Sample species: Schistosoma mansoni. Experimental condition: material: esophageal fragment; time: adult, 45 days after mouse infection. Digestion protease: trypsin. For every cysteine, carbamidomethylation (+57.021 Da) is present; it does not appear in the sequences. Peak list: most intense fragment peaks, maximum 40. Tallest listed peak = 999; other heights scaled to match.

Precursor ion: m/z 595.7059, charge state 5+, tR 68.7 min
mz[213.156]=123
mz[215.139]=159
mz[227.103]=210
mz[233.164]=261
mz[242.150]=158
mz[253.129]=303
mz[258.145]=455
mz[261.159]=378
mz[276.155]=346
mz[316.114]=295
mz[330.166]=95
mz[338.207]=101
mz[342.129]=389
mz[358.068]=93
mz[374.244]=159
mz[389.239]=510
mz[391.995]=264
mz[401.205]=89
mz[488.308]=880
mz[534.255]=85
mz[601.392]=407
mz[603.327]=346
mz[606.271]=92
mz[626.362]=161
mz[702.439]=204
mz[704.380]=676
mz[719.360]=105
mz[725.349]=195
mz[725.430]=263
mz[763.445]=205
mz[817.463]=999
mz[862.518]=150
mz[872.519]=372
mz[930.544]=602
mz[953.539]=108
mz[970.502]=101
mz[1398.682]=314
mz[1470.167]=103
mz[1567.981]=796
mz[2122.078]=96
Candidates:
* AEDIYHKADELLKEEFPEDTLVIEK 90%
Modifications: none | Elemental formula: C134H208N30O46 | Calculated monoisotopic mass: 2973.4859 Da | Cleavages seen: 8 of 24 | From protein: Spectrin alpha chain (A0A5K4F8H0) | Location: 207-231 | Observed mass: 2973.493 Da
Annotated peaks: 258.145 (y2-H2O), 276.155 (y2), 316.114 (b3), 330.166 (int. DTL), 342.129 (int. PED), 389.239 (y3), 488.308 (y4), 534.255 (int. KEEF), 601.392 (y5), 702.439 (y6), 817.463 (y7), 1398.682 (b12)